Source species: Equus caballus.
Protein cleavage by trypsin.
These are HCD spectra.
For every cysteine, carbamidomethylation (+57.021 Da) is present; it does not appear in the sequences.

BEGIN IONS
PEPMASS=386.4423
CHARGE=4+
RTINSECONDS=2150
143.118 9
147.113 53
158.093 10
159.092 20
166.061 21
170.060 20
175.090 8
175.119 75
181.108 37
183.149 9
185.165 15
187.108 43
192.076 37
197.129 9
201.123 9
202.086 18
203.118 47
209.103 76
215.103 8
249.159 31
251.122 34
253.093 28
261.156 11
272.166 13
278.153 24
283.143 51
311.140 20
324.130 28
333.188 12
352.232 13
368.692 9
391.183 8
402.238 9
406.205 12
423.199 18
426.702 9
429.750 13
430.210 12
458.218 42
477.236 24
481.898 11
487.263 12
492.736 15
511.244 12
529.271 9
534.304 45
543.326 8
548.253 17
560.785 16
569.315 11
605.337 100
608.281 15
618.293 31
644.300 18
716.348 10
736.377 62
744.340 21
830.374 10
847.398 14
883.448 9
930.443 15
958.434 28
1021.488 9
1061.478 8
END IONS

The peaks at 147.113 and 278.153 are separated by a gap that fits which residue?
Delta = 131.040; match: methionine (M) (residue mass 131.040).

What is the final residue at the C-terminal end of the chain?
Residue: lysine (K).

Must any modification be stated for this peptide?
None.

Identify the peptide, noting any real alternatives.
VAHDVSARDWQMK (almost certain)

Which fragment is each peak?
147.113 is y1, 458.218 is y11+++, 618.293 is y10++, 278.153 is y2, 159.092 is imm. W, 423.199 is b4, 560.785 is y9++, 511.244 is y8++, 481.898 is y12+++, 143.118 is a2, 1021.488 is y8